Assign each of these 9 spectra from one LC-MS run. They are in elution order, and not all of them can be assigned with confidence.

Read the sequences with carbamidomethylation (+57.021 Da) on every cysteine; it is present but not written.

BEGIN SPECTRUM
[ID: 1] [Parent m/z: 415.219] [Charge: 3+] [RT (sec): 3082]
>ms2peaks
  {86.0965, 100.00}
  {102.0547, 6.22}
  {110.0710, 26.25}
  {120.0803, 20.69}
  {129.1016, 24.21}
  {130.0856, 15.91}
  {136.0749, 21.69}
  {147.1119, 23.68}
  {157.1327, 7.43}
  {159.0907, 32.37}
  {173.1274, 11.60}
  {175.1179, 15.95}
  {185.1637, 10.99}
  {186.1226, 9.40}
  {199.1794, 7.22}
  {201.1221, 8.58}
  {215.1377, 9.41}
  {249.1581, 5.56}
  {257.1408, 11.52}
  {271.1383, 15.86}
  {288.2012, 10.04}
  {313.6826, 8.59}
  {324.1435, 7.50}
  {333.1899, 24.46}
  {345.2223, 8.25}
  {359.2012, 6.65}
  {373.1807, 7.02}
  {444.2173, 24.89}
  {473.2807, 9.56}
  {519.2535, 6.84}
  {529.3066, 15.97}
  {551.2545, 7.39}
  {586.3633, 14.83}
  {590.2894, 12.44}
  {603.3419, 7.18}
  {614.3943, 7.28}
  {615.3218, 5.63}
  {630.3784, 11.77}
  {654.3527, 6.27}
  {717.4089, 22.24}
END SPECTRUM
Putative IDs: {"TDRAPLAADWK": "confident"}
Theoretical neutral mass: 1242.6357 Da
Share of listed intensity explained: 48%
Cleavages seen: 7 of 10
Taxon: Sparus aurata
Order not fixed by the main ion series: T1-R3, A8-D9
Peak identities: 86.0965 [imm L/I] | 159.0907 [imm W] | 444.2173 [b4] | 333.1899 [y2] | 129.1016 [y1-H2O] | 147.1119 [y1] | 130.0856 [y1-NH3] | 271.1383 [b5²⁺] | 590.2894 [y5] | 373.1807 [b3] | 519.2535 [y4] | 654.3527 [b6]

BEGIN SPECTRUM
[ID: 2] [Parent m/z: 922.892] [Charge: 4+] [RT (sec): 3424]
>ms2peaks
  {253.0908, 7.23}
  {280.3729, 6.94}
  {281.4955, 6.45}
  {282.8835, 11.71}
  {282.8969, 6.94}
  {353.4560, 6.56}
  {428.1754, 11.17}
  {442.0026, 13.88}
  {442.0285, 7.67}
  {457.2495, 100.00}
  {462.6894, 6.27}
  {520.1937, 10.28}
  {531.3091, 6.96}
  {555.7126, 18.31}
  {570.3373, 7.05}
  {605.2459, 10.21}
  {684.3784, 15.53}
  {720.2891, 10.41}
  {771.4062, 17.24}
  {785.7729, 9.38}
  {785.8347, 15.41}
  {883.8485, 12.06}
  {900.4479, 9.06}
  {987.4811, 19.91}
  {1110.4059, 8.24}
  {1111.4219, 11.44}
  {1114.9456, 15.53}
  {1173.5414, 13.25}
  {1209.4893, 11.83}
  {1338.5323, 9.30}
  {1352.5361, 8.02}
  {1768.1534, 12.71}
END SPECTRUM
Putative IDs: {"DHEDNHAYGAVETNTETDQTADTDASESNLPANR": "fairly confident"}
Theoretical neutral mass: 3687.5429 Da
Share of listed intensity explained: 66%
Cleavages seen: 14 of 33
Taxon: Sparus aurata
Order not fixed by the main ion series: D1-H2, E3-G9, N14-T20, A21-T23, D24-A25, P31-R34
Peak identities: 457.2495 [y4] | 987.4811 [y9] | 555.7126 [b10²⁺] | 771.4062 [y7] | 684.3784 [y6] | 1114.9456 [b20²⁺] | 1173.5414 [y11] | 883.8485 [b16-NH3²⁺] | 1209.4893 [b11] | 720.2891 [b13²⁺] | 520.1937 [b9²⁺] | 605.2459 [b11²⁺] | 1338.5323 [b12] | 900.4479 [y8] | 253.0908 [b2] | 570.3373 [y5]

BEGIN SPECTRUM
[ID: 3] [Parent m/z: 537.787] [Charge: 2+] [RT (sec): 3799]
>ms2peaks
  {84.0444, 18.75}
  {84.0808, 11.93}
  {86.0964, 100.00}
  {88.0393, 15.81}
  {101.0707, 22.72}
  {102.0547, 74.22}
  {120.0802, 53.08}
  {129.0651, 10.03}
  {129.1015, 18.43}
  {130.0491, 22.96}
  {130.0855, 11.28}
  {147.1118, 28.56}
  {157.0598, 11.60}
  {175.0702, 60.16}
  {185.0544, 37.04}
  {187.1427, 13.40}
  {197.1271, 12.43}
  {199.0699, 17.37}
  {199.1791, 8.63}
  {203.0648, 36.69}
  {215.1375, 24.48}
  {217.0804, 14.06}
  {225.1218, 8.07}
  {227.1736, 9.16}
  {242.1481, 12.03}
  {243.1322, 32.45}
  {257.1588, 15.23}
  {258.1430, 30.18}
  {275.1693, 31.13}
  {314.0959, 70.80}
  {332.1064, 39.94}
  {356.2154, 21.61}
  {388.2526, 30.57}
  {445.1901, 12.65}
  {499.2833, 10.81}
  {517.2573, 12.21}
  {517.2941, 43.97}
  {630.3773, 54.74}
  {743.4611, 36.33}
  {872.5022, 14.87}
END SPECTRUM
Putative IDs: {"DSELIEIQK": "confident"}
Theoretical neutral mass: 1073.5605 Da
Share of listed intensity explained: 88%
Cleavages seen: 7 of 8
Taxon: Sparus aurata
Order not fixed by the main ion series: D1-S2
Peak identities: 86.0964 [imm L/I] | 102.0547 [imm E] | 314.0959 [b3-H2O] | 175.0702 [a2] | 630.3773 [y5] | 517.2941 [y4] | 332.1064 [b3] | 185.0544 [b2-H2O] | 203.0648 [b2] | 743.4611 [y6] | 243.1322 [EL internal] | 275.1693 [y2] | 388.2526 [y3] | 258.1430 [y2-NH3] | 147.1118 [y1] | 215.1375 [EL-CO internal] | 101.0707 [imm Q] | 356.2154 [ELI internal] | 84.0444 [imm E-H2O] | 129.1015 [y1-H2O] | 199.0699 [SE-H2O internal] | 88.0393 [a1] | 257.1588 [y2-H2O] | 872.5022 [y7] | 217.0804 [SE internal] | 445.1901 [b4] | 242.1481 [IQ internal] | 84.0808 [imm K-NH3] | 130.0855 [y1-NH3] | 499.2833 [y4-H2O] | 227.1736 [LI internal] | 199.1791 [LI-CO internal] | 225.1218 [EL-H2O internal]

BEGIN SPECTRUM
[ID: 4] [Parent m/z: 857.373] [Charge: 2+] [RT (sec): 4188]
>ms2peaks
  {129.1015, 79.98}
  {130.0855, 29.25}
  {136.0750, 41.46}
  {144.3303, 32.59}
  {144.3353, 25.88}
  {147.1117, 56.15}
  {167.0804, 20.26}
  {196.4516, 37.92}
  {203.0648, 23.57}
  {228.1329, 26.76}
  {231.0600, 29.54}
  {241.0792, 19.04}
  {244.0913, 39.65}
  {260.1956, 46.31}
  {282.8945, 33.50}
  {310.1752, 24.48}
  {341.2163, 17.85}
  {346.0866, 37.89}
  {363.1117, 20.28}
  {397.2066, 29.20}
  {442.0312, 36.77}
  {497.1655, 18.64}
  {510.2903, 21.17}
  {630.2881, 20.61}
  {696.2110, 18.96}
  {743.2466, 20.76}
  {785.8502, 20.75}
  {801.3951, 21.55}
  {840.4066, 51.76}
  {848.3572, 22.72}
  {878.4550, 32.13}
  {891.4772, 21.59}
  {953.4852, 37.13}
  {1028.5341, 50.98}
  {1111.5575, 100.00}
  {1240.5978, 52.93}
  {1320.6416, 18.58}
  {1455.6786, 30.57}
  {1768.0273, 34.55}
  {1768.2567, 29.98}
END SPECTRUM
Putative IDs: {"DDDQEGTINSELSYK": "confident"}
Theoretical neutral mass: 1712.7377 Da
Share of listed intensity explained: 53%
Cleavages seen: 10 of 14
Taxon: Sparus aurata
Order not fixed by the main ion series: G6-T7, N9-E11
Peak identities: 1111.5575 [y10] | 129.1015 [y1-H2O] | 147.1117 [y1] | 1240.5978 [y11] | 840.4066 [y7] | 136.0750 [imm Y] | 244.0913 [DQ internal] | 346.0866 [b3] | 953.4852 [y8] | 231.0600 [b2] | 130.0855 [y1-NH3] | 397.2066 [y3] | 228.1329 [IN internal] | 310.1752 [y2] | 203.0648 [a2] | 510.2903 [y4] | 743.2466 [b7-H2O]

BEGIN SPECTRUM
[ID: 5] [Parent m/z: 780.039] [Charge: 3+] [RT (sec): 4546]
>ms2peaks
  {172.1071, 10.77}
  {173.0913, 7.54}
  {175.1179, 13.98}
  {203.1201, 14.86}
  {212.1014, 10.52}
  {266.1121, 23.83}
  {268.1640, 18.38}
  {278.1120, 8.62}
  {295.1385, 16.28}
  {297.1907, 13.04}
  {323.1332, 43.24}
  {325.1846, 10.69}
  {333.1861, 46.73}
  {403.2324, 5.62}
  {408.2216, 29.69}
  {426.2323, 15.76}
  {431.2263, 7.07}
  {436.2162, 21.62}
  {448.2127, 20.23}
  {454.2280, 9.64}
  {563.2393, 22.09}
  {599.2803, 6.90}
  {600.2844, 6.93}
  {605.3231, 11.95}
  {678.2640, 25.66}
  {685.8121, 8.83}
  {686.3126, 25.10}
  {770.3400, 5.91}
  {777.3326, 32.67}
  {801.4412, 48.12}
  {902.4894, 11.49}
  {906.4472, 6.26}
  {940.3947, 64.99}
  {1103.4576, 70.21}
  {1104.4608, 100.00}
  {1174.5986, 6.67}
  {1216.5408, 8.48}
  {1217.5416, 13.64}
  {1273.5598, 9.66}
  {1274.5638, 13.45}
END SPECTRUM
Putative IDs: {"MVGSVTCEATQGSQTPVSETLR": "tentative"}
Peak identities: 801.4412 [y7] | 203.1201 [a2] | 175.1179 [y1] | 605.3231 [y5] | 902.4894 [y8] | 1174.5986 [y11]

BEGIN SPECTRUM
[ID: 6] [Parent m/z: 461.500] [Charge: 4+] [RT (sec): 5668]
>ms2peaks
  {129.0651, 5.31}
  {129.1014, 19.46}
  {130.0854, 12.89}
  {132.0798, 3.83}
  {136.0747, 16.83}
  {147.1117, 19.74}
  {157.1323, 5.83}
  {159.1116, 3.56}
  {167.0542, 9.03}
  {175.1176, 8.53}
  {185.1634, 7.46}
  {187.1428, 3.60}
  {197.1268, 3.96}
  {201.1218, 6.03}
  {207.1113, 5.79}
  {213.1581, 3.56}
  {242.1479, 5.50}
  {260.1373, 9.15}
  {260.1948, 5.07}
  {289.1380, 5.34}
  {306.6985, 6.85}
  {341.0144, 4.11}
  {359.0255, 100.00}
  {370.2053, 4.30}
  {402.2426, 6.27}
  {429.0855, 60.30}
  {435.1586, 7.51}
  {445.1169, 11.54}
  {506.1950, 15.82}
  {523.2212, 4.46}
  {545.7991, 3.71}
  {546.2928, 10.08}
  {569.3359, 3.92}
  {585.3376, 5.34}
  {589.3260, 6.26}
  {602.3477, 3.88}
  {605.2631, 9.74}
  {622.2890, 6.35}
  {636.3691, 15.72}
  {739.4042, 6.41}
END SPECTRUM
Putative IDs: {"QEHGAVLQLQHEAAALK": "fairly confident"}
Theoretical neutral mass: 1841.9748 Da
Share of listed intensity explained: 29%
Cleavages seen: 6 of 16
Taxon: Sparus aurata
Order not fixed by the main ion series: Q1-A5, L7-Q10, E12-A15
Peak identities: 147.1117 [y1] | 129.1014 [y1-H2O] | 506.1950 [b5-NH3] | 130.0854 [y1-NH3] | 546.2928 [y10-NH3²⁺] | 605.2631 [b6-NH3] | 435.1586 [b4-NH3] | 739.4042 [y7] | 622.2890 [b6] | 260.1948 [y2] | 523.2212 [b5] | 370.2053 [y7²⁺] | 602.3477 [y6] | 545.7991 [y10-H2O²⁺]

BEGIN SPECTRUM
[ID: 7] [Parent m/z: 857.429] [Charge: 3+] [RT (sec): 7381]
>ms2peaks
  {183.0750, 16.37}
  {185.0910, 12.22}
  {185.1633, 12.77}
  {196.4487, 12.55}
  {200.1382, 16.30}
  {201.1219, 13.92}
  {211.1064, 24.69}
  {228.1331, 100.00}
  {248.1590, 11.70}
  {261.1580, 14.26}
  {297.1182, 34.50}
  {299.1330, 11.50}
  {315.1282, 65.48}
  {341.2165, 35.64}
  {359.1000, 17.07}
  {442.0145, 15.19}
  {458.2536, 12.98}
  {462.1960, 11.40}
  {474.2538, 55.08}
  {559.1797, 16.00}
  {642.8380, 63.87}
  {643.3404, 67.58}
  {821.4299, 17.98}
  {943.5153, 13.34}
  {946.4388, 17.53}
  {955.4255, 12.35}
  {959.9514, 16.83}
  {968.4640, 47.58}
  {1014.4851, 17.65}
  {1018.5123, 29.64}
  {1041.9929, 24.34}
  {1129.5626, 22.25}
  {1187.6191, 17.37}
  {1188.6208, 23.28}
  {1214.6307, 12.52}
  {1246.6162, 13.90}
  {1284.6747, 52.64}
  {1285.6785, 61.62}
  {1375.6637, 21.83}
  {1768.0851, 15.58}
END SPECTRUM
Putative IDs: {"VQLFFPSNYVEEVSNNTKPETK": "fairly confident"}
Theoretical neutral mass: 2569.2700 Da
Share of listed intensity explained: 39%
Cleavages seen: 9 of 21
Taxon: Sparus aurata
Order not fixed by the main ion series: V1-Q2, P6-V10, E12-V13, S14-K18, P19-E20, T21-K22
Peak identities: 228.1331 [b2] | 474.2538 [y4] | 968.4640 [y17²⁺] | 341.2165 [b3] | 1018.5123 [y9] | 211.1064 [b2-NH3] | 1041.9929 [y18²⁺] | 1375.6637 [y12] | 959.9514 [y17-NH3²⁺] | 200.1382 [a2] | 1246.6162 [y11] | 248.1590 [y2] | 299.1330 [PSN internal] | 462.1960 [PSNY internal]

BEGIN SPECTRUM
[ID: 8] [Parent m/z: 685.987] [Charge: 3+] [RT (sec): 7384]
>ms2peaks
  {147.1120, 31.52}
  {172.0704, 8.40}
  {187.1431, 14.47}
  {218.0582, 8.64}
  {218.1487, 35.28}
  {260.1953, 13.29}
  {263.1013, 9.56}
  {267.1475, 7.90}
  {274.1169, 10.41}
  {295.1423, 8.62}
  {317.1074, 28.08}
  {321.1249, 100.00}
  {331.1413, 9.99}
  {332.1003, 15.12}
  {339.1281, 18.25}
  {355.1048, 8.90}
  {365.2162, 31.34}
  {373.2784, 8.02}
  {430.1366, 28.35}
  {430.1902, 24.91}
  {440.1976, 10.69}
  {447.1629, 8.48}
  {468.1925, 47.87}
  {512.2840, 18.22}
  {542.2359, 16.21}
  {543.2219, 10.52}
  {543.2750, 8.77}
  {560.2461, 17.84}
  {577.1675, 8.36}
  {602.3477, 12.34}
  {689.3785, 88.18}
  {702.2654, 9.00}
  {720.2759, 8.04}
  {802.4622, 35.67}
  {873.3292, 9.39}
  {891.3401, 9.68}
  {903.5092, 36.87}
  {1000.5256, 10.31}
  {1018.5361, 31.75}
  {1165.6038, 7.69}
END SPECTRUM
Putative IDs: {"QTCGLCGNFDTISNDLIK": "confident"}
Theoretical neutral mass: 2054.9401 Da
Share of listed intensity explained: 62%
Cleavages seen: 12 of 17
Taxon: Sparus aurata
Order not fixed by the main ion series: Q1-G4, G7-N8, N14-D15
Peak identities: 689.3785 [y6] | 903.5092 [y8] | 802.4622 [y7] | 1018.5361 [y9] | 147.1120 [y1] | 430.1366 [b4-NH3] | 317.1074 [SND internal] | 430.1902 [ISND internal] | 560.2461 [b5] | 542.2359 [b5-H2O] | 332.1003 [CGN internal] | 187.1431 [y3²⁺] | 260.1953 [y2] | 602.3477 [y5] | 543.2219 [b5-NH3] | 1000.5256 [y9-H2O] | 331.1413 [CGL internal] | 891.3401 [b8] | 263.1013 [FD internal] | 873.3292 [b8-H2O] | 702.2654 [b6-H2O] | 218.0582 [CG internal] | 447.1629 [b4] | 172.0704 [GN internal] | 720.2759 [b6] | 373.2784 [y3] | 1165.6038 [y10]

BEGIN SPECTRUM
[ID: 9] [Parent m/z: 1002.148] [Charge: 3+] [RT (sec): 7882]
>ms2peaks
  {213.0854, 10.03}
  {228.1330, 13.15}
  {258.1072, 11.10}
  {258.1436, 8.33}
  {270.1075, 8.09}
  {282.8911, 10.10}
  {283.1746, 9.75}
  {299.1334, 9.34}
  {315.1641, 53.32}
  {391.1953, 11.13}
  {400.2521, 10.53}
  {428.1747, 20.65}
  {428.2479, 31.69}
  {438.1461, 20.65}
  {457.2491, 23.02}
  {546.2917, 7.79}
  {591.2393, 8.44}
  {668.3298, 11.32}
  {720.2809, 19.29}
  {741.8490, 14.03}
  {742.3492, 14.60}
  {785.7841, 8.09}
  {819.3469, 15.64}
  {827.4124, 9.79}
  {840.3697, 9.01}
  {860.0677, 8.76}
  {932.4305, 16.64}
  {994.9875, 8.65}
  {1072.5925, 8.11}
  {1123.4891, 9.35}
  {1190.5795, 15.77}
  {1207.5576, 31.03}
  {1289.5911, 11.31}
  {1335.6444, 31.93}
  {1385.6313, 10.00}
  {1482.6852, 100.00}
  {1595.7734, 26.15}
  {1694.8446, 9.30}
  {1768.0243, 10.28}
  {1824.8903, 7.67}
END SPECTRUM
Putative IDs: {"SLNLYPSNEYEVLPSGSEAHWEVVER": "fairly confident"}
Theoretical neutral mass: 3003.4250 Da
Share of listed intensity explained: 57%
Cleavages seen: 7 of 25
Taxon: Sparus aurata
Order not fixed by the main ion series: S1-N3, P6-E11, S15-R26
Peak identities: 1482.6852 [y13] | 315.1641 [b3] | 428.2479 [b4] | 1207.5576 [y21²⁺] | 1595.7734 [y14] | 428.1747 [PSNE internal] | 720.2809 [PSNEYE internal] | 742.3492 [y13²⁺ M+1] | 741.8490 [y13²⁺] | 228.1330 [LN internal] | 391.1953 [NLY internal] | 400.2521 [a4] | 1385.6313 [y12] | 299.1334 [PSN internal] | 1694.8446 [y15] | 591.2393 [PSNEY internal]

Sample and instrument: Organism(s): Sparus aurata. Experimental condition: material: skin mucus; treatment: hypoxia. Protease: trypsin. Recorded on Q Exactive.